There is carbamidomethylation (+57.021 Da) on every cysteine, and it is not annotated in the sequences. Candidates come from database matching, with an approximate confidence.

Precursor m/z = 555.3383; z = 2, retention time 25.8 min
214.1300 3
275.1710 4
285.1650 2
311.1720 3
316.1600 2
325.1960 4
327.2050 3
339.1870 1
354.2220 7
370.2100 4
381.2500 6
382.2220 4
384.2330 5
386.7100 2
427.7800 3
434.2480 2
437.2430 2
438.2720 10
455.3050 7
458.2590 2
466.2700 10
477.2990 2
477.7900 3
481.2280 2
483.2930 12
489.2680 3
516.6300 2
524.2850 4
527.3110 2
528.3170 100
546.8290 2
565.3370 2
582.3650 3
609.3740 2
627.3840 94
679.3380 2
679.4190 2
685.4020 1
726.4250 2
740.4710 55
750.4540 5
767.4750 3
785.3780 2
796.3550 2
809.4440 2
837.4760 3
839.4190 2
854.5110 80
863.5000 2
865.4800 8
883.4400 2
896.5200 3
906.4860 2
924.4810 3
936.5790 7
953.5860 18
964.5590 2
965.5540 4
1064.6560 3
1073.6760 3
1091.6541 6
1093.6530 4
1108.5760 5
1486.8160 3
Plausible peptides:
  GVVNIVPGVGAK, 99%
Modifications: none
Chemical formula: C50H88N14O14
Share of listed intensity explained: 72%
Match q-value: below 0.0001
Fragment assignments:
275.17 → y(3)
311.17 → PGVG internal
327.21 → VNI internal
370.21 → b(4)
466.27 → b(5)-NH3
477.30 → y(10)++
483.29 → b(5)
528.32 → y(6)
546.83 → p-NH3++
565.34 → b(6)-NH3
582.37 → b(6)
627.38 → y(7)
679.42 → b(7)
740.47 → y(8)
837.48 → y(9)-NH3
854.51 → y(9)
953.59 → y(10)

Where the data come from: The sample was taken from Phytophthora nicotianae. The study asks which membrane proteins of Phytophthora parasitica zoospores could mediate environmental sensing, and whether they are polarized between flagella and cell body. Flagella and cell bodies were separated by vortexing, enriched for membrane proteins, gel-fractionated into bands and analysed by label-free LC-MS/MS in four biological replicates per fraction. Conditions of this sample: material: zoospore flagella membrane fraction; time: zoospore stage; medium: V8 liquid medium, then 2% water agar for 7 days, zoospores released in water; extract: membrane-enriched (Mem-PER), SDS-PAGE gel band in-gel tryptic digest. Enzymatic digestion was performed using trypsin. Measurements were performed with timsTOF Pro as the instrument.